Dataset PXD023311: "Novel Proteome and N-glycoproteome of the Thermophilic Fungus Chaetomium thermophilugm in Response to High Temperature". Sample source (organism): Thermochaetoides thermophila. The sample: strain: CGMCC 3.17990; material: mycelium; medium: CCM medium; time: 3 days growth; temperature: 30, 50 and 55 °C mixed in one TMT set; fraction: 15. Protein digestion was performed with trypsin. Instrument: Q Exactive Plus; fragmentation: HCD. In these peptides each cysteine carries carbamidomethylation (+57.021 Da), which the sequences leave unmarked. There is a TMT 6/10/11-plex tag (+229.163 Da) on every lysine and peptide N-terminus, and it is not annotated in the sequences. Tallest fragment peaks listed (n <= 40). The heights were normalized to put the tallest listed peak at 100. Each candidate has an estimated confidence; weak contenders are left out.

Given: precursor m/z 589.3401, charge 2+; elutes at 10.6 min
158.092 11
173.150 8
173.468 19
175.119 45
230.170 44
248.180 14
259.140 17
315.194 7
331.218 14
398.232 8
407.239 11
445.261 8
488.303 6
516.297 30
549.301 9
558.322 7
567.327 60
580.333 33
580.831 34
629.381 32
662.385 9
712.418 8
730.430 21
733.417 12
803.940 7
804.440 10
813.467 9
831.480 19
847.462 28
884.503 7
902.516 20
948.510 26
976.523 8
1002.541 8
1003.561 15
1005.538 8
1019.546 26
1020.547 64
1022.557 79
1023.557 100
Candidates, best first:
1. TNAITTATR 99%
Modified residues: only the fixed ones; Formula: C46[13C]4H89N14[15N]O17; Theoretical neutral mass: 1176.6665 Da; Explained intensity: 48%; Bonds covered: 8 of 8; From protein: pH-response regulator protein palC (CTHT_0057520, G0SCK1); Protein's organism: Chaetomium thermophilum
Assignments: 175.119 y1 | 230.170 intact tag | 580.831 parent-NH3(2+) | 580.333 parent-H2O(2+) | 629.381 b4 | 516.297 b3 | 847.462 y8 | 730.430 b5 | 902.516 b7 | 831.480 b6 | 259.140 y2-NH3 | 1003.561 b8 | 331.218 b1 | 733.417 y7 | 158.092 y1-NH3 | 813.467 b6-H2O | 662.385 y6 | 549.301 y5 | 712.418 b5-H2O | 445.261 b2 | 884.503 b7-H2O | 488.303 a3